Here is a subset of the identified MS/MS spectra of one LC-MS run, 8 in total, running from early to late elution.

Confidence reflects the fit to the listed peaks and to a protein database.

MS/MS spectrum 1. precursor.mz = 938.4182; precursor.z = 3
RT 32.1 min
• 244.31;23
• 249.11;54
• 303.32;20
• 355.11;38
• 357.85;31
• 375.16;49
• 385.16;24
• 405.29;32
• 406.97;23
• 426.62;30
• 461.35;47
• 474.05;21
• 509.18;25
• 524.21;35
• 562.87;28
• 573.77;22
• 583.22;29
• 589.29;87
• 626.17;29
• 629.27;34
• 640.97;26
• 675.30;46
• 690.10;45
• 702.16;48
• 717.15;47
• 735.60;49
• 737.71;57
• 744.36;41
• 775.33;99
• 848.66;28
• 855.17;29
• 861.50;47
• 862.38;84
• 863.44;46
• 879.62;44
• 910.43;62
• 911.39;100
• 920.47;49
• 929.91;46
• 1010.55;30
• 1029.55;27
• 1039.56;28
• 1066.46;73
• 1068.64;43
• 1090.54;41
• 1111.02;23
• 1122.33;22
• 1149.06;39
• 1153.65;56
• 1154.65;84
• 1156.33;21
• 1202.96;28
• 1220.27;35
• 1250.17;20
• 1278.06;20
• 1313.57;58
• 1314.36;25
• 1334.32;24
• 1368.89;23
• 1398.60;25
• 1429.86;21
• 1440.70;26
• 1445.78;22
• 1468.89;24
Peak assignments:
m/z 303.32: y(2)
m/z 375.16: b(4)
m/z 461.35: y(4)
m/z 589.29: y(5)
m/z 775.33: y(7)
m/z 862.38: y(8)
m/z 863.44: y(8) isotope
m/z 910.43: y(17)^2+
m/z 1066.46: y(10)
m/z 1153.65: y(11)
m/z 1220.27: y(23)^2+
m/z 1278.06: y(24)^2+
m/z 1313.57: y(25)^2+
m/z 1445.78: b(14)
Best candidate: TSADESAFQGHDQANTSGFSSVQSAQR - 99%
Mods: none; Neutral mass: 2812.233 Da

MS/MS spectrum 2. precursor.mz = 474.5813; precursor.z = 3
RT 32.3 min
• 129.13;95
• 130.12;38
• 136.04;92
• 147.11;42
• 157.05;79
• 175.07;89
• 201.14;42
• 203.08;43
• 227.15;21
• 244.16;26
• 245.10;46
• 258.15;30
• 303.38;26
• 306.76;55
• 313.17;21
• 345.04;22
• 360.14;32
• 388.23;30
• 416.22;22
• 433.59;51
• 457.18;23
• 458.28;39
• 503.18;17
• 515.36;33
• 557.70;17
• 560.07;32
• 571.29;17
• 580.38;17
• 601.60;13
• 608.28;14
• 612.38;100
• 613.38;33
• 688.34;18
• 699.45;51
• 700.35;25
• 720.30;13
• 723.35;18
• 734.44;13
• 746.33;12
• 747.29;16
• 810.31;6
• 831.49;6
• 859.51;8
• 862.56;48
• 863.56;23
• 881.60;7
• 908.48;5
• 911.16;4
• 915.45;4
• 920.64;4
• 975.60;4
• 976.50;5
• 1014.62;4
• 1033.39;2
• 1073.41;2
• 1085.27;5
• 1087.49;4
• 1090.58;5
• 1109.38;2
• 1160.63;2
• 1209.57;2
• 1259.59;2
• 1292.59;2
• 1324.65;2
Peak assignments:
m/z 129.13: y(1)-H2O
m/z 136.04: immonium Y
m/z 147.11: y(1)
m/z 175.07: a(2)
m/z 203.08: b(2)
m/z 258.15: y(4)^2+
m/z 306.76: y(5)^2+
m/z 416.22: y(3)
m/z 515.36: y(4)
m/z 560.07: b(10)^2+ or b(5)
m/z 612.38: y(5)
m/z 613.38: y(5) isotope
m/z 699.45: y(6)
m/z 700.35: y(6) isotope
m/z 723.35: b(6)
m/z 810.31: b(7)
m/z 862.56: y(7)
m/z 863.56: y(7) isotope
m/z 975.60: y(8)
m/z 1090.58: y(9)
Best candidate: SDEDIYSPVLRK - 99%
Mods: none; Neutral mass: 1420.722 Da

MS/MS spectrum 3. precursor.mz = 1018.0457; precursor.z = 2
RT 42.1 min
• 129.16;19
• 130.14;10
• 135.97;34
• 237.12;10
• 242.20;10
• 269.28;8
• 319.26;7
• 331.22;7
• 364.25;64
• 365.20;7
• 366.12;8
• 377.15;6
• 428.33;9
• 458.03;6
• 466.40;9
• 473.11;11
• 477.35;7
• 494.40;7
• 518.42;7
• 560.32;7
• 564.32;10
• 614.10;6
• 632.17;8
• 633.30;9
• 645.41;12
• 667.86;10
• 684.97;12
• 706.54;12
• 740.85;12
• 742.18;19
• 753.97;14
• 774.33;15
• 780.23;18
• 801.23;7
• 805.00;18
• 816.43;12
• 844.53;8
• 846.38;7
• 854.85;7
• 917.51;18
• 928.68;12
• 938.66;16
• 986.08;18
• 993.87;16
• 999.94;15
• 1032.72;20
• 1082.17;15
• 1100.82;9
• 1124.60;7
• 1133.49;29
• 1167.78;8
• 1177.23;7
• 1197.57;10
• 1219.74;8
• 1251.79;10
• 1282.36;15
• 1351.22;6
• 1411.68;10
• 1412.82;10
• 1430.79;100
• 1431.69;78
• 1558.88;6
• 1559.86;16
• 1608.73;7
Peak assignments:
m/z 135.97: immonium Y
m/z 364.25: b(3)
m/z 365.20: b(3) isotope
m/z 780.23: y(15)^2+ or b(15)^2+
m/z 917.51: y(9)-H2O
m/z 1032.72: y(10)
m/z 1100.82: b(10)
m/z 1133.49: y(11)
m/z 1430.79: y(14)
m/z 1431.69: y(14) isotope
Best candidate: SLYIKPSLTPSAVSNTNSR - 90%
Mods: none; Neutral mass: 2034.077 Da

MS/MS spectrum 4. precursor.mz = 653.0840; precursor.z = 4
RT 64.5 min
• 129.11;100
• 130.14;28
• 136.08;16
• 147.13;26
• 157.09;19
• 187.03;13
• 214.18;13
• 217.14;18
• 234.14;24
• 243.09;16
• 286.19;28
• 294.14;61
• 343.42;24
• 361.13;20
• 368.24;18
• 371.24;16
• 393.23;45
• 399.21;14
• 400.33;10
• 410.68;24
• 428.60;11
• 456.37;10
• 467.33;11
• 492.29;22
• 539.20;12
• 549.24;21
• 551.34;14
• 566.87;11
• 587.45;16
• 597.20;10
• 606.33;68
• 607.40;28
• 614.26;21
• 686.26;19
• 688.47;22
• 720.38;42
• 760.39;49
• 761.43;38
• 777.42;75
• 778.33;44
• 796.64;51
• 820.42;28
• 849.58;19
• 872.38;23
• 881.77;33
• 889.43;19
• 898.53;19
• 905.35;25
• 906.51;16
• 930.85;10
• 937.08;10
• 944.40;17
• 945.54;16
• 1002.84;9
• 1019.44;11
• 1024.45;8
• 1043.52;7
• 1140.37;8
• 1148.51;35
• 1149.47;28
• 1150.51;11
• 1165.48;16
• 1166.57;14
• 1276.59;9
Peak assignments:
m/z 129.11: a(2) or y(1)-H2O
m/z 147.13: y(1)
m/z 157.09: b(2)
m/z 286.19: b(3)
m/z 294.14: y(2)
m/z 371.24: a(4)
m/z 393.23: y(3)
m/z 399.21: b(4)
m/z 492.29: y(4)
m/z 549.24: y(5)
m/z 606.33: y(6)
m/z 607.40: y(6) isotope
m/z 688.47: b(12)^2+
m/z 720.38: y(7)
m/z 760.39: y(8)-NH3
m/z 777.42: y(8)
m/z 778.33: y(8) isotope
m/z 796.64: b(14)^2+
m/z 872.38: b(8)
m/z 881.77: b(16)^2+
m/z 905.35: y(10)
m/z 906.51: y(10) isotope
m/z 1019.44: b(9)
m/z 1148.51: b(10)
m/z 1149.47: b(10) isotope
m/z 1276.59: b(11)
Best candidate: VGELKDDDFEKVSELGAGNGGVVFK - 99%
Mods: none; Neutral mass: 2608.307 Da

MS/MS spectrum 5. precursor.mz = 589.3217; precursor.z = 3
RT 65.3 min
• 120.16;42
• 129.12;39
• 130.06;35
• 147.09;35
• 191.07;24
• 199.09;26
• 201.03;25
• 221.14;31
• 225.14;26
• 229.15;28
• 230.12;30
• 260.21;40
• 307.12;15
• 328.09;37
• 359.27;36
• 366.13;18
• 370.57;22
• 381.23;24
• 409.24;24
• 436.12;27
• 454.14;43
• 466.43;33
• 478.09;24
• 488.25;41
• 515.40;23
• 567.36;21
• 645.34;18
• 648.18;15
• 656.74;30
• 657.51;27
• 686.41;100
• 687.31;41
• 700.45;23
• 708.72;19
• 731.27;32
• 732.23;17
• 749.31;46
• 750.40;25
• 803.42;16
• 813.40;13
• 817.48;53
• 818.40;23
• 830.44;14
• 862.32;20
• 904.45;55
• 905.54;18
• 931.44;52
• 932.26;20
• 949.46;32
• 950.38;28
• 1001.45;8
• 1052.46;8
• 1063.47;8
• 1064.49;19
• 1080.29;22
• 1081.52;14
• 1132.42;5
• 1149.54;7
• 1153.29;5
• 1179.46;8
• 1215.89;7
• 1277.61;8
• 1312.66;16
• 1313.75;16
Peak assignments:
m/z 129.12: y(1)-H2O
m/z 147.09: y(1)
m/z 230.12: b(2)
m/z 260.21: y(2)
m/z 359.27: y(3)
m/z 409.24: y(7)^2+
m/z 436.12: b(4)-H2O
m/z 454.14: b(4)
m/z 466.43: b(9)-H2O^2+
m/z 488.25: y(4)
m/z 648.18: b(6) or y(12)-H2O^2+
m/z 656.74: y(12)^2+
m/z 686.41: y(6)
m/z 687.31: y(6) isotope
m/z 731.27: b(7)-H2O
m/z 732.23: b(7)-H2O isotope
m/z 749.31: b(7)
m/z 750.40: b(7) isotope
m/z 817.48: y(7)
m/z 818.40: y(7) isotope
m/z 862.32: b(8)
m/z 904.45: y(8)
m/z 905.54: y(8) isotope
m/z 931.44: b(9)-H2O
m/z 932.26: b(9)-H2O isotope
m/z 949.46: b(9)
m/z 1052.46: a(10)
m/z 1063.47: b(10)-NH3
m/z 1179.46: b(11)
m/z 1312.66: y(12)
m/z 1313.75: y(12) isotope
Best candidate: TQSHPPTLSMVVEVLK - 99%
Mods: none; Neutral mass: 1764.943 Da

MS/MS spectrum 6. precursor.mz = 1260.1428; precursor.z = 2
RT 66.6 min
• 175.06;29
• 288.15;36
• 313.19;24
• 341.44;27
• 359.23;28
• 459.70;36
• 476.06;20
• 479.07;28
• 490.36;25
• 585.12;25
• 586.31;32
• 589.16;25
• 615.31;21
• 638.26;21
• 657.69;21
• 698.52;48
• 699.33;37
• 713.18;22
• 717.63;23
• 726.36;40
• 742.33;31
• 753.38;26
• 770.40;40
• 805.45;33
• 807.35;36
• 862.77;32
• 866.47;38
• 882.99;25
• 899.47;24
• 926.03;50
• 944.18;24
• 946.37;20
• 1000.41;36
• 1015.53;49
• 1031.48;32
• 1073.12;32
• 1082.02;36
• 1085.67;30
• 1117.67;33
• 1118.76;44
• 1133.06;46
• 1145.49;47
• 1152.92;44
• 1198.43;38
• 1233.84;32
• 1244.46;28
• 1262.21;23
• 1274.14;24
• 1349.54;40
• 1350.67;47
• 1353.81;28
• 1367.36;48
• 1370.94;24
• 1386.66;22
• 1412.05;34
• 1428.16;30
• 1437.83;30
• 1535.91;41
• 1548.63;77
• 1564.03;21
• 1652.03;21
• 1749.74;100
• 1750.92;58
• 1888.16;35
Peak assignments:
m/z 175.06: y(1)
m/z 288.15: y(2) or b(3)
m/z 359.23: a(4)
m/z 476.06: y(4)
m/z 615.31: b(6)-H2O
m/z 753.38: b(7)-NH3
m/z 770.40: b(7)
m/z 944.18: y(17)^2+
m/z 1437.83: y(13)
m/z 1749.74: y(16)
m/z 1750.92: y(16) isotope
Best candidate: VTSVVFHPSQELVFSSSPDSTIR - 90%
Mods: none; Neutral mass: 2518.271 Da

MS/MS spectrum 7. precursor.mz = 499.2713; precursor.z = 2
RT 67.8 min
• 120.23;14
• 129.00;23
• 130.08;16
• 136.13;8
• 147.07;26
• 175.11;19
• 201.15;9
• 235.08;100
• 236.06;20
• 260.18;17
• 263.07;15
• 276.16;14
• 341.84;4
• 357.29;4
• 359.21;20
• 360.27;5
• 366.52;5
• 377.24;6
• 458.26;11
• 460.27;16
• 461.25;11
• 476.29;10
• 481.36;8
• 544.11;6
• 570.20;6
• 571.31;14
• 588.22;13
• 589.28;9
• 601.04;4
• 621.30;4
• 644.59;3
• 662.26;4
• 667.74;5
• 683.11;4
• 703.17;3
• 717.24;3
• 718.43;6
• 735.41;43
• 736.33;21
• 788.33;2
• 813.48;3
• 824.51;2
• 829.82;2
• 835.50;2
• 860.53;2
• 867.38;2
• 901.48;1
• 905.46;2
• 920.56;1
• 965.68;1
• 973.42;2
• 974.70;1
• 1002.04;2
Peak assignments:
m/z 120.23: immonium F
m/z 129.00: y(1)-H2O
m/z 147.07: y(1)
m/z 235.08: a(2)
m/z 260.18: y(2)
m/z 263.07: b(2)
m/z 359.21: y(3)
m/z 360.27: y(3) isotope
m/z 460.27: y(4)
m/z 571.31: y(5)-NH3
m/z 588.22: y(5)
m/z 621.30: b(5)-H2O
m/z 718.43: y(6)-NH3
m/z 735.41: y(6)
m/z 736.33: y(6) isotope
Best candidate: DFFQTVIK - 99%
Mods: none; Organism: Xenopus laevis; Neutral mass: 996.528 Da

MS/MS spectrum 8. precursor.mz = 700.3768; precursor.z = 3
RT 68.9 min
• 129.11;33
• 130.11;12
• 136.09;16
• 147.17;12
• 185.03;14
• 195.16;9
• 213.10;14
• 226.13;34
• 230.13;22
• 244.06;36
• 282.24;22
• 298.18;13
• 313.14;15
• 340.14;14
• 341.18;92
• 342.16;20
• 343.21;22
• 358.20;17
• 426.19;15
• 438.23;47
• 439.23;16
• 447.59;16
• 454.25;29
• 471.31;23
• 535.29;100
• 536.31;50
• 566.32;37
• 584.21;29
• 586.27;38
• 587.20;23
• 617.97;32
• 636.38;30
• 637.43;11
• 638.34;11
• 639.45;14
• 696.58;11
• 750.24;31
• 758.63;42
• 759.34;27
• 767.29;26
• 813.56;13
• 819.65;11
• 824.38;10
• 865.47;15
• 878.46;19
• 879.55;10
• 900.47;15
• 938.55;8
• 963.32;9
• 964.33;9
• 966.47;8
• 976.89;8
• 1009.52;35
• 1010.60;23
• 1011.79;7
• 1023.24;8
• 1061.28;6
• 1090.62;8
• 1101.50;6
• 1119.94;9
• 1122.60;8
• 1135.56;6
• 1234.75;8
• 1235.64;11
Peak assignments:
m/z 129.11: y(1)-H2O
m/z 147.17: y(1)
m/z 213.10: b(2)-NH3
m/z 226.13: y(2)-H2O
m/z 230.13: b(2)
m/z 244.06: y(2)
m/z 340.14: b(4)-H2O
m/z 341.18: y(3)
m/z 358.20: b(4)
m/z 438.23: y(4)
m/z 439.23: y(4) isotope
m/z 454.25: b(5)-NH3
m/z 471.31: b(5)
m/z 535.29: y(5)
m/z 566.32: b(6)-H2O
m/z 584.21: b(6)
m/z 617.97: y(11)^2+
m/z 636.38: y(6)
m/z 637.43: y(6) isotope
m/z 758.63: y(14)^2+
m/z 865.47: b(9)
m/z 878.46: y(8)
m/z 879.55: y(8) isotope
m/z 1009.52: y(9)
m/z 1010.60: y(9) isotope
m/z 1090.62: b(11)
m/z 1234.75: y(11)
Best candidate: QTGAILPPSPQMEITPPPPK - 98%
Mods: none; Neutral mass: 2098.109 Da

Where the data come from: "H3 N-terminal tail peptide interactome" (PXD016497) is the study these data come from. Taxonomy: Xenopus laevis. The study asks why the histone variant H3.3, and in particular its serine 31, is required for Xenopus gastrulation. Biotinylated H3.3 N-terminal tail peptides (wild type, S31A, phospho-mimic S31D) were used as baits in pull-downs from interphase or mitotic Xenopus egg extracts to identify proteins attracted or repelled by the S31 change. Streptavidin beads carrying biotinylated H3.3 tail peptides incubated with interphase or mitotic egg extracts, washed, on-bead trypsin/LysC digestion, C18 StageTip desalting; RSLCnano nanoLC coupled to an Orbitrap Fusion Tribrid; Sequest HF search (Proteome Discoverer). Conditions of this sample: material: egg extract; extract: biotinylated H3.3 N-terminal tail peptide pull-down, streptavidin beads. The protease here was trypsin. Which fragmentation method? HCD. MS2 resolution: low (0.5 m/z tolerance).